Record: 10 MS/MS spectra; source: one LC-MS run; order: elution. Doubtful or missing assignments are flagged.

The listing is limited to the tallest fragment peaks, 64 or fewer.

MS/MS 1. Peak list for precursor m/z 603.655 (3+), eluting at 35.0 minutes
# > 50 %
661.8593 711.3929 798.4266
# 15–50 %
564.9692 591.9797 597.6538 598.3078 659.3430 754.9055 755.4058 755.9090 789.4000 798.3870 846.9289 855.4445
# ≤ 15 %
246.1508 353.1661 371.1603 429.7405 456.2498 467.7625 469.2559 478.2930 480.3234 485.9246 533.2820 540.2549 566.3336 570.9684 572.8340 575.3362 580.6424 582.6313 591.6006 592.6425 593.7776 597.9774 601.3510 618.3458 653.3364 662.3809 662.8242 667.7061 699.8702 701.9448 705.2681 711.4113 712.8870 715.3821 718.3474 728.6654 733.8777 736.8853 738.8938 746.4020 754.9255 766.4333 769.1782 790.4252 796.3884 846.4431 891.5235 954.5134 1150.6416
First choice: VNSSVSSLTGLM(ox)SNIRK
Match confidence: fairly high
Monoisotopic mass: 1807.9462 Da
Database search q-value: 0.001
Source protein: BPI fold containing family A, member 2C (BSP30C, Q0PH99)
Taxon: Bos taurus
Peak annotations:
371.1603: b4-NH3
467.7625: y8(2+)
597.6538: p-H2O(3+)
597.9774: p-NH3(3+)
618.3458: y11(2+)
653.3364: y12-NH3(2+)
661.8593: y12(2+)
711.3929: y13(2+)
746.4020: y6-H2O
754.9055: y14(2+)
755.4058: y14(2+) 13C
755.9090: y14(2+) 13C2
798.4266: y15(2+)
846.4431: y16-H2O(2+)
846.9289: y16-NH3(2+)
855.4445: y16(2+)

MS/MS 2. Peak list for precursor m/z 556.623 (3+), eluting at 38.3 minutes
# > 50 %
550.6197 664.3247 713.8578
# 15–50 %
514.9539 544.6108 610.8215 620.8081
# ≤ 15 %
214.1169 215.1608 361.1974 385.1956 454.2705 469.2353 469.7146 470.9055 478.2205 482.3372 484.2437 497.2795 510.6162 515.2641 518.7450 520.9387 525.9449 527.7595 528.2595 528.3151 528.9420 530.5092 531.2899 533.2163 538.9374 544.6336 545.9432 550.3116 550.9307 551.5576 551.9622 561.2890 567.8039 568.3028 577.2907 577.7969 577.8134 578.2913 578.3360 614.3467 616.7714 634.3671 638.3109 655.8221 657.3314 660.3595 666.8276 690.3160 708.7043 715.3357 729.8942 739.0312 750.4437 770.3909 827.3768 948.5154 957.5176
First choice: QLVSSVVQHELC(cam)P(ox)R
Match confidence: medium
Peak annotations:
469.7146: y7-NH3(2+)
478.2205: y7(2+)
497.2795: b5-H2O
518.7450: y8-H2O(2+)
527.7595: y8(2+)
528.2595: y8(2+) 13C
550.6197: p-H2O(3+)
561.2890: y4
577.2907: y9(2+)
577.7969: y9(2+) 13C
614.3467: b6
620.8081: y10(2+)
655.8221: y11-NH3(2+)
664.3247: y11(2+)
690.3160: y5
713.8578: y12(2+)
770.3909: y13(2+)
827.3768: y6

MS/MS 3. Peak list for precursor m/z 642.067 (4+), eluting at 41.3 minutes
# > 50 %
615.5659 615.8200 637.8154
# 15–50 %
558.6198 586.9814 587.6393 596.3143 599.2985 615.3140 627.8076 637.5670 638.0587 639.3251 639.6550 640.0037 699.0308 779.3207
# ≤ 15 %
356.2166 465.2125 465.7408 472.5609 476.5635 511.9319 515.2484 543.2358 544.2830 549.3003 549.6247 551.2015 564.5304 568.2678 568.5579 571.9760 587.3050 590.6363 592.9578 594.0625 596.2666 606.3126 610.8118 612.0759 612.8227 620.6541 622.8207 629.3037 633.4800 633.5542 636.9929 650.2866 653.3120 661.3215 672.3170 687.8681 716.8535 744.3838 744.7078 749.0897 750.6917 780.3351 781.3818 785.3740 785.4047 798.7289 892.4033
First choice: GNYHAVYRDDLKQLLETEC(cam)P(ox)K
Match confidence: very low
Peak annotations:
356.2166: internal LLE
543.2358: b5
558.6198: b14(3+)
587.6393: y14(3+)
596.2666: b10(2+)
596.3143: b15(3+)
599.2985: y19(4+)
622.8207: y10-NH3(2+)
627.8076: y20(4+)
637.5670: p-H2O(4+)
637.8154: p-NH3(4+)
639.3251: b16(3+)
639.6550: b16(3+) 13C
650.2866: y5
687.8681: y11(2+)
716.8535: b12(2+)
744.3838: y18(3+)
779.3207: y6
798.7289: y19(3+)
892.4033: y7

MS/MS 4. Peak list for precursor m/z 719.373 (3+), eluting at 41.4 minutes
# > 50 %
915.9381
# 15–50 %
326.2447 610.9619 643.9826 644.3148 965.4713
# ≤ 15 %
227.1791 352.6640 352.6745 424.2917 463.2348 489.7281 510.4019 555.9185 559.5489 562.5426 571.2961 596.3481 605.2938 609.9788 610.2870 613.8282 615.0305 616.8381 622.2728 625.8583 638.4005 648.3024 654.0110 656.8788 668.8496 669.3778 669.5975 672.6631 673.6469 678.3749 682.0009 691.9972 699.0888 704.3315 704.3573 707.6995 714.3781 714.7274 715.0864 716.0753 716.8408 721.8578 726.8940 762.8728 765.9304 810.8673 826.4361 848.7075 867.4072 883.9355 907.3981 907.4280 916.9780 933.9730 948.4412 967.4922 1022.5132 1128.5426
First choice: IIVPLNSREN(deam)ISDPTSPM(ox)R
Match confidence: low
Other possibilities: IIVPLN(deam)SRENISDPTSPM(ox)R (very low); IIVPLN(deam)SRENISDP(ox)TSPMR (very low); IIVPLN(deam)SRENISDPTSP(ox)MR (very low)
The peaks do not settle the modification site.
Source protein: Joining chain of multimeric IgA and IgM (JCHAIN, A0AAA9SFD8)
Taxon: Bos taurus
Peak annotations, assuming the first:
227.1791: b2
326.2447: b3
352.6745: y6(2+)
610.9619: y16(3+)
625.8583: b11(2+)
643.9826: y17(3+)
644.3148: y17(3+) 13C
669.3778: b12(2+)
704.3315: y6
726.8940: b13(2+)
810.8673: y14(2+)
867.4072: y15(2+)
883.9355: y16-CH4SO(2+)
907.4280: y16-NH3(2+)
915.9381: y16(2+)
965.4713: y17(2+)

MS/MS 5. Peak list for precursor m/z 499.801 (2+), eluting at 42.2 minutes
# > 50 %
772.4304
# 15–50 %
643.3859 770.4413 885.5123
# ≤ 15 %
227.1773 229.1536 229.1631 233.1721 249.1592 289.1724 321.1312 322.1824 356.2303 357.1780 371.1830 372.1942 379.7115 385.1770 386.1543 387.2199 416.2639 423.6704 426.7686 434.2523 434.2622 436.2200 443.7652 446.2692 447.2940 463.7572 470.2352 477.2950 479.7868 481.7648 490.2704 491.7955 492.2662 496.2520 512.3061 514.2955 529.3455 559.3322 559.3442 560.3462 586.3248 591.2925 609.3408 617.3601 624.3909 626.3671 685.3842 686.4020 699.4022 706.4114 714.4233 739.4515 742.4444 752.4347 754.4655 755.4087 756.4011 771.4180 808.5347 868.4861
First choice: ILENLRLQ
Match confidence: high
Monoisotopic mass: 997.5920 Da
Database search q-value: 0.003
Peak annotations:
227.1773: b2
357.1780: internal LEN
416.2639: y3
426.7686: b7(2+)
434.2523: y7-H2O(2+)
529.3455: y4
626.3671: y5-NH3
643.3859: y5
739.4515: b6
755.4087: y6-NH3
772.4304: y6
868.4861: y7-NH3
885.5123: y7

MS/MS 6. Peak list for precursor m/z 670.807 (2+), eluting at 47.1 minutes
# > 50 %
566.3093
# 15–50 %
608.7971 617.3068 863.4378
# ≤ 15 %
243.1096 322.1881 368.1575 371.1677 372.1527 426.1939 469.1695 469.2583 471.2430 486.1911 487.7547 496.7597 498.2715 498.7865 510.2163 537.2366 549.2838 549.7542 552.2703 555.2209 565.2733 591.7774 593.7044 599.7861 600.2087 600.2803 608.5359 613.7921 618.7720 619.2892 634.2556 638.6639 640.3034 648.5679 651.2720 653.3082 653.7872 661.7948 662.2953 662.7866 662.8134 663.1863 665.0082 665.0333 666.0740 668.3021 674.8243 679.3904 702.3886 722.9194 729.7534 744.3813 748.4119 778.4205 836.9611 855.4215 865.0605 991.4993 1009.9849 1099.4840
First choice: unknown

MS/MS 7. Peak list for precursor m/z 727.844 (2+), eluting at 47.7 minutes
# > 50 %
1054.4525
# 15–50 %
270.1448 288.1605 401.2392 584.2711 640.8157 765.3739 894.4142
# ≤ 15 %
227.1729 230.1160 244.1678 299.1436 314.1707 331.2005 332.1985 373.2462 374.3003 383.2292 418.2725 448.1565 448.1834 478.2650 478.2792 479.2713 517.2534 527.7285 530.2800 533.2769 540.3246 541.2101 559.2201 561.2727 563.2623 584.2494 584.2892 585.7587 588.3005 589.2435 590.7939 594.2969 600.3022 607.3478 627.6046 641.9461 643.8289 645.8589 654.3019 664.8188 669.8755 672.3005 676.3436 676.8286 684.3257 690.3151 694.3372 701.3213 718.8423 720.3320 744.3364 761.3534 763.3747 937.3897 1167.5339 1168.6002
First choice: SSLIC(cam)Q(deam)ATDFSPK
Match confidence: high
Monoisotopic mass: 1453.6759 Da
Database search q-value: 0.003
Peak annotations:
244.1678: y2
270.1448: b3-H2O
288.1605: b3
314.1707: y3-NH3
331.2005: y3
373.2462: a4
383.2292: b4-H2O
401.2392: b4
478.2650: y4
527.7285: y9(2+)
533.2769: a5
561.2727: b5
584.2711: y10(2+)
640.8157: y11(2+)
672.3005: b6-H2O
684.3257: y12(2+)
690.3151: b6
694.3372: y6
718.8423: p-H2O(2+)
744.3364: b7-NH3
761.3534: b7
765.3739: y7
894.4142: y8
1054.4525: y9
1167.5339: y10

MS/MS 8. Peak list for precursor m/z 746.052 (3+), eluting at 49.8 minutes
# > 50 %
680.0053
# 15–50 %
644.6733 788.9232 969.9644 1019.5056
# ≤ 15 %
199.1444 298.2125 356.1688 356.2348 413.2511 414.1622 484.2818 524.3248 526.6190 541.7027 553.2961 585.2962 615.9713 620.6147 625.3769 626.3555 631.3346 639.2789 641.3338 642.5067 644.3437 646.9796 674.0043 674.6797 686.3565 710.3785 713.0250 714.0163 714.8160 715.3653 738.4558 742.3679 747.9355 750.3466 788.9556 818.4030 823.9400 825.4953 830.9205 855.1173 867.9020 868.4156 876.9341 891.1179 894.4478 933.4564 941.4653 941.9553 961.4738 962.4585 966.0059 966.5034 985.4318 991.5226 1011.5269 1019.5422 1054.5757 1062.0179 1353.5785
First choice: VVVGEC(cam)P(ox)NNPESISLTVLHR
Match confidence: very low
Peak annotations:
199.1444: b2
298.2125: b3
413.2511: y7(2+)
484.2818: b5
524.3248: y4
625.3769: y5
626.3555: y11(2+)
646.9796: y17(3+)
680.0053: y18(3+)
713.0250: y19(3+)
738.4558: y6
825.4953: y7
868.4156: y15-NH3(2+)
876.9341: y15(2+)
941.4653: y16(2+)
961.4738: y17-NH3(2+)
969.9644: y17(2+)
985.4318: b9
1019.5056: y18(2+)

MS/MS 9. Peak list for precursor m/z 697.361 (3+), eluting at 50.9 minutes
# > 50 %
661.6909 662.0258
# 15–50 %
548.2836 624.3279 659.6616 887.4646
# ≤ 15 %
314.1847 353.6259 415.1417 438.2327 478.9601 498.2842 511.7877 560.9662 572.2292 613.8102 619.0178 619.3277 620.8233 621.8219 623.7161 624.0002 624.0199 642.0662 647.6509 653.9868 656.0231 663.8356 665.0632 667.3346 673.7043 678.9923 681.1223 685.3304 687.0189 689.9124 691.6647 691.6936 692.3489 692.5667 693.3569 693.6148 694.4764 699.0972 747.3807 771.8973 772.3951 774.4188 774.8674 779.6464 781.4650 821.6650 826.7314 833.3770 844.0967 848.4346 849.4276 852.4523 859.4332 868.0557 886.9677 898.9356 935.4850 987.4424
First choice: IP(ox)C(cam)SALLKDDITQAVAC(cam)AK
Match confidence: low
Peak annotations:
548.2836: y5
619.3277: y6
621.8219: b11(2+)
659.6616: y18(3+)
663.8356: b12-NH3(2+)
691.6936: p-NH3(3+)
747.3807: y7
771.8973: b14(2+)
772.3951: b14(2+) 13C
848.4346: y8
852.4523: y16(2+)

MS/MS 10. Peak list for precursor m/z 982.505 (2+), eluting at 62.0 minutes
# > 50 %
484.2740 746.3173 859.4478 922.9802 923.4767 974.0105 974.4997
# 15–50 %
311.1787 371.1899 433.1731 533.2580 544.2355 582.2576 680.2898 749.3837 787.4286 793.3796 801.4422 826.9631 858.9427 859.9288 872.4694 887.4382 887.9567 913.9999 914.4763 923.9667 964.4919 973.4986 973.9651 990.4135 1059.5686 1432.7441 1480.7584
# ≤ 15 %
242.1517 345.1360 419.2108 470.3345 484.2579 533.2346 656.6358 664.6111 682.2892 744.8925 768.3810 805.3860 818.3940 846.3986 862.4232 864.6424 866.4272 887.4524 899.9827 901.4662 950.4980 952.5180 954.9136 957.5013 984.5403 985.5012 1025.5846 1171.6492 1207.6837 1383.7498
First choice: LQLEPGKEYLIM(ox)GLDGAT
Match confidence: high
Monoisotopic mass: 1962.9972 Da
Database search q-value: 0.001
Peak annotations:
242.1517: b2
345.1360: y4-H2O
433.1731: internal M(ox)GLD
484.2740: b4
533.2580: y6
680.2898: y7
744.8925: b13(2+)
793.3796: y8
801.4422: b14(2+)
805.3860: y15(2+)
858.9427: b15(2+)
859.4478: b15(2+) 13C
887.4524: b16(2+)
887.9567: b16(2+) 13C
914.4763: b17-NH3(2+)
922.9802: b17(2+)
923.4767: b17(2+) 13C
973.4986: p-H2O(2+)
974.0105: p-NH3(2+)
1171.6492: b10
1480.7584: y14

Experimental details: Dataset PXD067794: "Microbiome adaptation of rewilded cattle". This sample is of Bos taurus origin. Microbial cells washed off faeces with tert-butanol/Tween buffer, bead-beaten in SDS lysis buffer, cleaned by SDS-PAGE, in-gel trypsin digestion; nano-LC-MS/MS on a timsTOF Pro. Cleaved with trypsin. Source instrument: timsTOF Pro.